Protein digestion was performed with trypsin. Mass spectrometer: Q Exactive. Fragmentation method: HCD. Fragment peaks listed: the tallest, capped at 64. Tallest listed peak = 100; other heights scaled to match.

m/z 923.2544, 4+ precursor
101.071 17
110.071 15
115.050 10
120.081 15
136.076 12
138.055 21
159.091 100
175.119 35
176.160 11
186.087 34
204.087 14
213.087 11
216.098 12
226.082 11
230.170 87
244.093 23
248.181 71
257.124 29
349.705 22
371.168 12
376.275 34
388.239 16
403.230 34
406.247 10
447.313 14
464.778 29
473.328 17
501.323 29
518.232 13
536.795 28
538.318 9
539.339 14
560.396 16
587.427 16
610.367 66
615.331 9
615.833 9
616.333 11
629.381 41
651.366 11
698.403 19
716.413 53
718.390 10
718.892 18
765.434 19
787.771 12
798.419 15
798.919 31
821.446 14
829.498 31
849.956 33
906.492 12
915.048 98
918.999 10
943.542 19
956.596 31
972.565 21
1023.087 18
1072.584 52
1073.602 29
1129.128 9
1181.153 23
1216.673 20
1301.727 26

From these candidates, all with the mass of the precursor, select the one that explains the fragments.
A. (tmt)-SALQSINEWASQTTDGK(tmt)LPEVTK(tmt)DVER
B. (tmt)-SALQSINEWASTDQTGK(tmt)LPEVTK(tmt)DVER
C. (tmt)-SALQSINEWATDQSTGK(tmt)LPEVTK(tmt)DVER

Candidate A. Matches (b and y ions) = 20 for A, 17 for B and 17 for C.

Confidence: 0.99
Explained peaks:
* 101.071 = Imm-Q
* 159.091 = Imm-W
* 175.119 = y1
* 216.098 = int QS
* 226.082 = int NE-18
* 230.170 = tag ion
* 244.093 = int NE
* 388.239 = b2
* 403.230 = y3
* 473.328 = a3
* 501.323 = b3
* 538.318 = y7(2+)
* 610.367 = y12(3+)
* 629.381 = b4
* 651.366 = y9(2+)
* 698.403 = b5-18
* 716.413 = b5
* 787.771 = y17(3+)
* 829.498 = b6
* 915.048 = y12(2+)
* 918.999 = precursor-17(4+)
* 943.542 = b7
* 972.565 = y13(2+)
* 1023.087 = y14(2+)
* 1072.584 = b8
* 1073.602 = y15(2+)
* 1129.128 = y16-17(2+)
* 1181.153 = y17(2+)
* 1216.673 = y18(2+)
* 1301.727 = y9